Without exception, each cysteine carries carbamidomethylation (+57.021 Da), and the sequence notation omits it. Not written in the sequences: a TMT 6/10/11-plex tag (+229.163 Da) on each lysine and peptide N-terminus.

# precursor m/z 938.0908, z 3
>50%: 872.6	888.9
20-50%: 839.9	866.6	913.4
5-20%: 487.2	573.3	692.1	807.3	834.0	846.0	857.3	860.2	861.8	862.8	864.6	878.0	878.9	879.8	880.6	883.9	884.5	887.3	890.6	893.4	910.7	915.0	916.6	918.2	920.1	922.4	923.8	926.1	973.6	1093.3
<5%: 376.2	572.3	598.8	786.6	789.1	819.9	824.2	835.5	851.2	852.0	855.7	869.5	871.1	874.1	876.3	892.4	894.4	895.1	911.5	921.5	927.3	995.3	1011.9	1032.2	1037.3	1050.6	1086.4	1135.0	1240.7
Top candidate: RDDIEDGDS(ph)M(ox)ISSATSDTGSAK (prob. 0.35); RDDIEDGDSM(ox)ISS(ph)ATSDTGSAK (prob. 0.30); RDDIEDGDSM(ox)IS(ph)SATSDTGSAK (prob. 0.20); RDDIEDGDSM(ox)ISSAT(ph)SDTGSAK (prob. 0.05)
Too few site-determining ions to place the modification firmly.
Protein's organism: Homo sapiens
Observed mass: 2811.251 Da
Peak identities (top candidate): 376.2 [y1], 807.3 [y6], 860.2 [b14-98^2+], 920.1 [y16^2+], 973.6 [b6], 1011.9 [b17-98^2+], 1240.7 [y11]

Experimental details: The biological material was derived from Homo sapiens. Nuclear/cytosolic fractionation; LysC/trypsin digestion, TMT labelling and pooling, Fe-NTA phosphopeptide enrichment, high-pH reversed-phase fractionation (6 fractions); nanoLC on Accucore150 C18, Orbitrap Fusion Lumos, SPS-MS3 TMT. Conditions of this sample: strain: HEK293T; material: cells; extract: phosphopeptide enrichment (Fe-NTA); fraction: 2. Digestion of the proteins employed trypsin. Acquisition details: instrument Orbitrap Fusion Lumos, fragmentation CID. Fragment tolerance: 0.5 m/z.